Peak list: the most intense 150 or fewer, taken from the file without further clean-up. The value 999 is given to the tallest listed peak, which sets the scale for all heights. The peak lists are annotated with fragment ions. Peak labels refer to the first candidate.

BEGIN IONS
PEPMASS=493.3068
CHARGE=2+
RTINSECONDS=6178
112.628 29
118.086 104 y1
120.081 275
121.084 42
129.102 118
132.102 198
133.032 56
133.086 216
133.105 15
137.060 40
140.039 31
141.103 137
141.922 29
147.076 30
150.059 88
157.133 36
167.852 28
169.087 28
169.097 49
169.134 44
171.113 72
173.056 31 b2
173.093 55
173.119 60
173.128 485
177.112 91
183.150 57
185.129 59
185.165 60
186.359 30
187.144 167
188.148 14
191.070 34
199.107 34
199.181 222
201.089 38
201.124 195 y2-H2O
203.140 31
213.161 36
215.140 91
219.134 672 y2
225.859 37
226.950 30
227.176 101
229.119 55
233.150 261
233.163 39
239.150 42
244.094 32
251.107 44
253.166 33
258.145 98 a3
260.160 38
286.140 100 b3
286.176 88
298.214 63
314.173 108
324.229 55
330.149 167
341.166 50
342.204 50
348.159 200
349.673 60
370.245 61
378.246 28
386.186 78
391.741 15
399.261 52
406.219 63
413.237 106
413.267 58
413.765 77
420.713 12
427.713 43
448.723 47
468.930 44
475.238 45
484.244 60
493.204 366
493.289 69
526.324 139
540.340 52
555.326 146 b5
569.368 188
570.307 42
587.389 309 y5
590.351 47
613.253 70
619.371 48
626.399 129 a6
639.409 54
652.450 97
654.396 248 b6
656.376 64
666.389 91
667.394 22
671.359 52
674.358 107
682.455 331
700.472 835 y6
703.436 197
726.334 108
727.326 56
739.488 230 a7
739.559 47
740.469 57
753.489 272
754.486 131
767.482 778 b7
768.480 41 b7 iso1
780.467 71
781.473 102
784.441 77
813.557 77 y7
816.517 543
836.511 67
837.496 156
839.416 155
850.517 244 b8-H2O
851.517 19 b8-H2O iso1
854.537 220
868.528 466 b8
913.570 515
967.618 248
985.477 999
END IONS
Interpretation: DGLLRVLTV
Confidence in the match: confident, 99%
Mods: none; Mass error: +2.3 ppm; Explained intensity: 29%; Bond coverage: 7 of 8; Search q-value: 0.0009; Protein match: Tyrosine-protein kinase SYK (SYK, P43405); Position in protein: 249-257; Order taken from the database: D1-G2

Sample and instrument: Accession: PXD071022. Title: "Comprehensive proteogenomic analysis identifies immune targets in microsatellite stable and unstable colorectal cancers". The sample derives from Homo sapiens. No protease was added before measurement. Instrument | Orbitrap Ascend.